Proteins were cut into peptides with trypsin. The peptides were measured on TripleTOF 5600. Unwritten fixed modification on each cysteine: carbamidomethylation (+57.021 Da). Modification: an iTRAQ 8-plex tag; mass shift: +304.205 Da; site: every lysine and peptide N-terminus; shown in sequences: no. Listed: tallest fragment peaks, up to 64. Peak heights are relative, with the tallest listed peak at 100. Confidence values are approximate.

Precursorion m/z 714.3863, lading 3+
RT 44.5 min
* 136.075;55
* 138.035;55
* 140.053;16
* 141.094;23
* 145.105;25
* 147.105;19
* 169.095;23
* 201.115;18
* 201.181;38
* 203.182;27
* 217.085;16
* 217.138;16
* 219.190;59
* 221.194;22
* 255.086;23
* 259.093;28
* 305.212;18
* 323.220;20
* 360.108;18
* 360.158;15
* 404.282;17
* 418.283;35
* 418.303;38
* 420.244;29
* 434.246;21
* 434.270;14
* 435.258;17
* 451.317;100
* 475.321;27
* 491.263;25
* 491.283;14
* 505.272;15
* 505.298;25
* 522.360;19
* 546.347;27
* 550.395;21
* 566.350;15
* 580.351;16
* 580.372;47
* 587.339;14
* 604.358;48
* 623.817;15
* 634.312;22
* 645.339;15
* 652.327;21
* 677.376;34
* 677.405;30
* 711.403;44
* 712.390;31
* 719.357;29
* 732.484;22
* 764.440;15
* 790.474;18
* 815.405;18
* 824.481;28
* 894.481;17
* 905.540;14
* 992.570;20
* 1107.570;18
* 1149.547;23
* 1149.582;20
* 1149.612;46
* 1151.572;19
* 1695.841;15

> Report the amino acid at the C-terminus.
K, that is, lysine.

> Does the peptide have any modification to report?
No modifications to list.

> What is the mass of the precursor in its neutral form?
The neutral mass is 2140.137 Da, from (m/z − 1.00728) × 3.

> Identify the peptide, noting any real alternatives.
LGAMLDEDPALMEK (prob. 99%)

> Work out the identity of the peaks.
305.212 cleaved tag, 360.158 internal MLD, 418.303 b1, 451.317 y1, 475.321 b2, 546.347 b3, 580.351 y2, 677.405 b4, 711.403 y3, 790.474 b5, 824.481 y4, 992.570 y6, 1149.582 b8

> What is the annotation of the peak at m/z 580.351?
That peak, m/z 580.351, is y2: the last 2 residues (EK), charge 1+.